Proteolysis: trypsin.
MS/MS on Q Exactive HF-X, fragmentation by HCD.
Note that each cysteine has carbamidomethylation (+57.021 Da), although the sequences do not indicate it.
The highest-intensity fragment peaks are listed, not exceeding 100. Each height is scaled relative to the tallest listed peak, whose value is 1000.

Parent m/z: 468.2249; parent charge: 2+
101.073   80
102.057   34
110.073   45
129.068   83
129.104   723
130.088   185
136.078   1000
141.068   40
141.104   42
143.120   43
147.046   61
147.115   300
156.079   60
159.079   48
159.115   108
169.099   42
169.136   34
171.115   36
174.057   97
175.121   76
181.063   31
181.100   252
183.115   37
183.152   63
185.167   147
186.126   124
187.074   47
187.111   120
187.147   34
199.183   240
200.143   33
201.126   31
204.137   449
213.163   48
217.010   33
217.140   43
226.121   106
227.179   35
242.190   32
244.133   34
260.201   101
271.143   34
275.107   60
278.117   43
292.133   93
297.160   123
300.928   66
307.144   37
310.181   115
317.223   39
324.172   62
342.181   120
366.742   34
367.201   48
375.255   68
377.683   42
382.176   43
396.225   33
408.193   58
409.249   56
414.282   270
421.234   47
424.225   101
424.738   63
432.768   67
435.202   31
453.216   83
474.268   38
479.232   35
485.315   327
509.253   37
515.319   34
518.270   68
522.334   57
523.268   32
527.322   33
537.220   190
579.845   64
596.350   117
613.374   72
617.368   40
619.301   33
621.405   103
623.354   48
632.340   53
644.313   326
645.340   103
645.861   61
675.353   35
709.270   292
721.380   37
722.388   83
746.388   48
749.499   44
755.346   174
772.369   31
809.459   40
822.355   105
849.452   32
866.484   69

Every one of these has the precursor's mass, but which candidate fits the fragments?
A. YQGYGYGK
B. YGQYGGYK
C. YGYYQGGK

YQGYGYGK, labeled A.

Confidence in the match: confident, 99%
Peak annotations:
101.073 → Q immonium
129.104 → y1-H2O
130.088 → y1-NH3
136.078 → Y immonium
147.115 → y1
186.126 → y2-H2O
187.111 → y2-NH3
204.137 → y2
275.107 → b2-NH3
278.117 → internal GYG
292.133 → b2
367.201 → y3
424.225 → y4
644.313 → y6
755.346 → y7-NH3
772.369 → y7
Probable second peptide in the scan: ADKVIVYK (2+), giving b2 187.074, y2 310.181, y3 409.249, y4 522.334, b5 527.322, y5 621.405, y6 749.499